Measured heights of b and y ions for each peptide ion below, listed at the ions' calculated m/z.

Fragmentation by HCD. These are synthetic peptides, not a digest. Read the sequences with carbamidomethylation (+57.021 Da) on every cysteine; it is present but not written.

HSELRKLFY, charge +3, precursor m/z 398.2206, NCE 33
182.081   100 <y1> / 225.098   35 <b2> / 312.167   5 <b5²⁺>
329.150   18 <y2> / 354.141   15 <b3> / 376.214   36 <b6²⁺>
420.261   10 <y6²⁺> / 432.756   30 <b7²⁺> / 467.225   3 <b4>
506.290   23 <b8²⁺> / 528.298   13 <y8²⁺> / 623.326   4 <b5>
751.421   9 <b6> / 839.514   3 <y6> / 864.505   5 <b7>

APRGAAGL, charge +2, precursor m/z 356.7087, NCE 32
132.102   82 <y1> / 169.097   2 <b2> / 189.123   47 <y2>
227.132   2 <b5²⁺> / 321.190   2 <y7²⁺> / 325.198   11 <b3>
382.220   11 <b4> / 453.257   44 <b5> / 524.294   45 <b6>
544.320   7 <y6> / 581.315   100 <b7> / 641.373   19 <y7>

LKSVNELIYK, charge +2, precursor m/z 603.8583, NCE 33
147.113   27 <y1> / 242.186   24 <b2> / 310.176   33 <y2>
329.218   6 <b3> / 423.260   14 <y3> / 536.344   8 <y4>
547.316   36 <y9²⁺> / 665.387   6 <y5> / 671.372   7 <b6>
779.430   17 <y6> / 784.456   12 <b7> / 878.498   14 <y7>
897.540   6 <b8> / 965.530   100 <y8> / 1093.625   7 <y9>

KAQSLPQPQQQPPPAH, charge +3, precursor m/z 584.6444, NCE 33
110.071   19 <immonium H> / 156.077   56 <y1> / 200.139   3 <b2>
211.113   2 <y4²⁺> / 259.640   15 <y5²⁺> / 313.187   3 <b6²⁺>
324.167   22 <y3> / 328.198   6 <b3> / 377.216   3 <b7²⁺>
415.230   4 <b4> / 421.219   60 <y4> / 425.743   2 <b8²⁺>
500.254   11 <y9²⁺> / 518.272   100 <y5> / 528.314   45 <b5>
553.801   2 <b10²⁺> / 625.367   5 <b6> / 646.331   1 <y6>
753.425   34 <b7> / 774.389   2 <y7> / 978.537   3 <b9>
999.501   5 <y9> / 1106.595   1 <b10>

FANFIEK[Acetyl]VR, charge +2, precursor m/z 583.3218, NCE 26
175.119   8 <y1> / 219.113   35 <b2> / 274.187   8 <y2>
333.156   42 <b3> / 417.248   4 <y6²⁺> / 444.293   20 <y3>
474.269   14 <y7²⁺> / 480.224   21 <b4> / 509.788   3 <y8²⁺>
573.336   100 <y4> / 593.308   6 <b5> / 686.420   100 <y5>
833.488   50 <y6> / 947.531   56 <y7> / 1018.568   14 <y8>

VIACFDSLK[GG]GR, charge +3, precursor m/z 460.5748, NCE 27
175.119   8 <y1> / 213.160   32 <b2> / 232.140   30 <y2>
284.197   4 <b3> / 294.185   2 <y4²⁺> / 337.701   6 <y5²⁺>
444.228   4 <b4> / 468.749   10 <y7²⁺> / 474.278   51 <y3>
548.764   41 <y8²⁺> / 584.282   49 <y9²⁺> / 587.362   21 <y4>
640.824   10 <y10²⁺> / 674.394   43 <y5> / 789.421   54 <y6>
793.355   3 <b7> / 936.490   100 <y7> / 1096.520   8 <y8>
1167.557   3 <y9>

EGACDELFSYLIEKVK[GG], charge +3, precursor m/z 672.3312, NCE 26
261.156   30 <y1> / 360.224   9 <y2> / 365.727   11 <y5²⁺>
422.269   7 <y6²⁺> / 488.319   19 <y3> / 617.362   82 <y4>
620.850   6 <y9²⁺> / 730.446   100 <y5> / 775.293   13 <b7>
799.427   13 <y12²⁺> / 843.530   42 <y6> / 879.443   6 <y13²⁺>
922.361   8 <b8> / 1006.593   11 <y7> / 1009.393   7 <b9>
1093.625   8 <y8> / 1172.456   18 <b10> / 1285.541   10 <b11>

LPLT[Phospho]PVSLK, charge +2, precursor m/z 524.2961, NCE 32
147.113   11 <y1> / 211.144   14 <b2> / 260.197   3 <y2>
272.179   2 <y5²⁺> / 324.228   1 <b3> / 347.229   7 <y3>
446.297   1 <y4> / 467.754   100 <y8²⁺> / 505.242   2 <b4>
543.350   30 <y5> / 701.363   1 <b6> / 724.364   4 <y6>
788.395   1 <b7> / 837.448   11 <y7> / 934.501   11 <y8>

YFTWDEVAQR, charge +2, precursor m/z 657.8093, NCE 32
175.119   16 <y1> / 303.178   8 <y2> / 311.139   47 <b2>
374.215   25 <y3> / 412.187   13 <b3> / 452.220   2 <y7²⁺>
473.283   24 <y4> / 602.326   45 <y5> / 717.353   82 <y6>
903.432   58 <y7> / 1004.480   100 <y8> / 1151.548   10 <y9>

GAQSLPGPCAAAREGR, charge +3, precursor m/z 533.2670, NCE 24
257.124   2 <b3> / 344.156   2 <b4> / 457.241   5 <b5>
522.754   2 <y10²⁺> / 571.280   100 <y11²⁺> / 627.822   4 <y12²⁺>
671.338   12 <y13²⁺> / 735.368   1 <y14²⁺>

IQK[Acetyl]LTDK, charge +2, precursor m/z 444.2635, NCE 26
147.113   6 <y1> / 242.150   25 <b2> / 262.140   7 <y2>
363.187   12 <y3> / 387.721   17 <y6²⁺> / 412.255   12 <b3>
476.271   16 <y4> / 525.340   2 <b4> / 646.377   100 <y5>
741.414   1 <b6> / 774.436   54 <y6>